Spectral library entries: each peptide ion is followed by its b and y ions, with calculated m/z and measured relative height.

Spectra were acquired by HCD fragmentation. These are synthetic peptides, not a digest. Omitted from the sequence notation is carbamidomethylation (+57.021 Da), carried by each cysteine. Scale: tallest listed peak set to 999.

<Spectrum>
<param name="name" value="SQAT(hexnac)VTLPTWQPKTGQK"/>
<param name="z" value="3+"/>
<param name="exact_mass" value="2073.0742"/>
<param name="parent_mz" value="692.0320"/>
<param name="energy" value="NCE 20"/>
<mzs>147.113 216.098 287.135 433.241 585.817 642.359 658.388 692.883 742.417 894.481 929.999 1170.627 1283.711 1384.758</mzs>
<intensities>10 659 270 30 190 180 120 999 350 90 260 519 30 90</intensities>
<ann>"y1" "b2" "b3" "y4" "y10++" "y11++" "y6" "y12++" "y13++" "y14++" "y15++" "y10" "y11" "y12"</ann>
</Spectrum>

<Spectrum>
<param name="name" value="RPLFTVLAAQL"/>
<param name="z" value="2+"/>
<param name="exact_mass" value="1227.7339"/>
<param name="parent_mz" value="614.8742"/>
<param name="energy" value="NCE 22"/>
<mzs>132.102 254.161 260.160 331.198 357.719 367.245 402.235 414.261 449.779 485.298 514.314 515.319 549.327 714.430 715.435 827.514 898.551 969.588 1097.647</mzs>
<intensities>40 10 440 220 20 20 90 180 889 919 50 60 999 180 50 370 579 679 100</intensities>
<ann>"y1" "b2" "y2" "y3" "b6++" "b3" "y4" "b7++" "b8++" "b9++" "b4" "y5" "b10++" "b6" "y7" "b7" "b8" "b9" "b10"</ann>
</Spectrum>

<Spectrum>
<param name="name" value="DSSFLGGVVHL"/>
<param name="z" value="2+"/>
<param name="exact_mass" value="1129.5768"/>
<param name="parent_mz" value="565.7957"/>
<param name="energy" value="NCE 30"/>
<mzs>203.066 269.161 290.098 347.716 368.229 437.167 467.298 524.319 550.251 581.341 694.425 841.493 928.525</mzs>
<intensities>110 450 120 30 140 110 50 140 50 999 659 190 110</intensities>
<ann>"b2" "y2" "b3" "y7++" "y3" "b4" "y4" "y5" "b5" "y6" "y7" "y8" "y9"</ann>
</Spectrum>

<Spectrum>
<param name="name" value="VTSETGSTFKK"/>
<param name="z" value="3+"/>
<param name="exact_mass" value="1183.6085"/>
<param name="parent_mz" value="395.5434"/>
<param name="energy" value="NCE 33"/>
<mzs>147.113 201.123 262.166 275.208 334.192 384.716 422.276 492.753 523.324 543.277 610.356 667.377 768.425 897.468 984.500</mzs>
<intensities>380 210 30 330 40 130 230 100 210 60 190 709 999 290 120</intensities>
<ann>"y1" "b2" "y4++" "y2" "y6++" "y7++" "y3" "y9++" "y4" "y10++" "y5" "y6" "y7" "y8" "y9"</ann>
</Spectrum>

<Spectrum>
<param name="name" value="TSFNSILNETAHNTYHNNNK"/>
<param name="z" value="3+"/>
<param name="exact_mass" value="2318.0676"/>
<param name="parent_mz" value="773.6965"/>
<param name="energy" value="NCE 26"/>
<mzs>189.087 336.155 450.198 489.242 537.230 571.260 606.779 626.300 650.314 657.303 721.824 778.845 789.364 835.388 890.411 891.930 935.446 992.467 1004.454 1066.001 1109.517</mzs>
<intensities>239 45 89 45 75 15 30 45 45 45 89 403 30 999 45 477 671 760 60 522 89</intensities>
<ann>"b2" "b3" "b4" "y4" "b5" "y9++" "y10++" "y5" "b6" "y11++" "y12++" "y13++" "y6" "y14++" "y7" "y15++" "y16++" "y17++" "y8" "y18++" "y19++"</ann>
</Spectrum>